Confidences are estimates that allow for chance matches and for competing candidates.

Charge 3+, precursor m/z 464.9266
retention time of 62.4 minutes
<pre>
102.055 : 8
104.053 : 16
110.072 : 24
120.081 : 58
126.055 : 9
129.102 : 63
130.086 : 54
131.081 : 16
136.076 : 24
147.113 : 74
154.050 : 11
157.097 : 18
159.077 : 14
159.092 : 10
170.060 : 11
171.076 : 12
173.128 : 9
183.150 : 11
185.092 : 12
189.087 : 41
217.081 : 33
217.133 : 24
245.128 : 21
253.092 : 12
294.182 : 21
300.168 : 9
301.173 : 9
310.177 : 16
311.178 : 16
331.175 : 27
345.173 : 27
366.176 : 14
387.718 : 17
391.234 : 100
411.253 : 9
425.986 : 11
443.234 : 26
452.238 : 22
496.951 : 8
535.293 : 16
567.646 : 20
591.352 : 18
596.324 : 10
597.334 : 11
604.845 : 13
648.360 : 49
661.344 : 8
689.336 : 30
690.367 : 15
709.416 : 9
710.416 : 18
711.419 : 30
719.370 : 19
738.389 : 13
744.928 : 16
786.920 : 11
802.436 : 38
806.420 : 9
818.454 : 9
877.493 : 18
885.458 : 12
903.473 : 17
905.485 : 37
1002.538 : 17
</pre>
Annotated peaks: 147.113 [y1], 294.182 [y2], 391.234 [y3], 591.352 [y5], 604.845 [y10++], 648.360 [y11++], 185.092 [b2], 689.336 [b6], 345.173 [b6++], 903.473 [b8], 452.238 [b8++], 1002.538 [b9], 129.102 [y1-H2O], 130.086 [y1-NH3], 885.458 [b8-H2O], 443.234 [b8-H2O++], 157.097 [a2], 661.344 [a6], 217.133 [int. PF-CO], 245.128 [int. PF], 120.081 [imm. F], 136.076 [imm. Y]
Hits:
#1 PSYRNAITVPFK, 99%
Calculated mass: 1391.7561 Da
Error: +1.3 ppm
Bonds covered: 8 of 11
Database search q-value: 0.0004
Protein's organism: Mus musculus
Observed mass: 1391.758 Da
Residues whose order the peaks leave open: Y3-A6

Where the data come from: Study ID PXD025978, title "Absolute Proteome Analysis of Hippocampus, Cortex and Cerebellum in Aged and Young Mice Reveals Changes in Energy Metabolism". Organism: Mus musculus. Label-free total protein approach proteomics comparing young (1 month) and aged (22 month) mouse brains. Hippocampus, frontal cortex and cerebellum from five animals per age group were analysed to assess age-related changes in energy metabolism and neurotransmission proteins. Conditions of this sample: strain: C57BL/10J; extract: SDS lysate, MED FASP LysC and trypsin digest. The protease used was trypsin. Precursors were fragmented using HCD; instrument: Q Exactive HF.